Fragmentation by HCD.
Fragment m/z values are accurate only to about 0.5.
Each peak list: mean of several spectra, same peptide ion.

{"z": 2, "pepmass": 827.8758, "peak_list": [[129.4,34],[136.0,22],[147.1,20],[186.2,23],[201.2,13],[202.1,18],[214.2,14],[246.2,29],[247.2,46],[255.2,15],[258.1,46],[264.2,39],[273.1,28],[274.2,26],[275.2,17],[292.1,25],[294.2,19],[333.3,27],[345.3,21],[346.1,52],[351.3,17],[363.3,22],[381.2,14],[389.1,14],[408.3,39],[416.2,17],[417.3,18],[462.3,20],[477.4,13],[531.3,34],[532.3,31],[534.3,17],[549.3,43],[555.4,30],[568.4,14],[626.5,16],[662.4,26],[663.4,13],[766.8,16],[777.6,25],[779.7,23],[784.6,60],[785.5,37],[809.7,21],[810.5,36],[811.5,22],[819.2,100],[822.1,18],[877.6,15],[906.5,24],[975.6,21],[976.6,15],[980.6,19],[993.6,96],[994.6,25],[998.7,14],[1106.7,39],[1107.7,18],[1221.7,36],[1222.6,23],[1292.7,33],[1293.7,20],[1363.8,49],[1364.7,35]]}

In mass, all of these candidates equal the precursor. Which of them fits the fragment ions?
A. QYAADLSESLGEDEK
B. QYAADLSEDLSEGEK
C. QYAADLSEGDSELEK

Answer: B

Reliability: 99%
What each peak is:
147.1: y1
333.3: y3
462.3: y4
777.6: y7
906.5: y8
993.6: y9
1106.7: y10
1221.7: y11
1292.7: y12
1363.8: y13
292.1: b2
363.3: b3
345.3: b3-H2O
416.2: b4-H2O
417.3: b4-NH3
264.2: a2
549.3: y5 or b5
662.4: b6 or y6
975.6: y9-H2O or b9-H2O
819.2: prec-H2O++
994.6: y9 isotope
1107.7: y10 isotope
1222.6: y11 isotope
1293.7: y12 isotope
1364.7: y13 isotope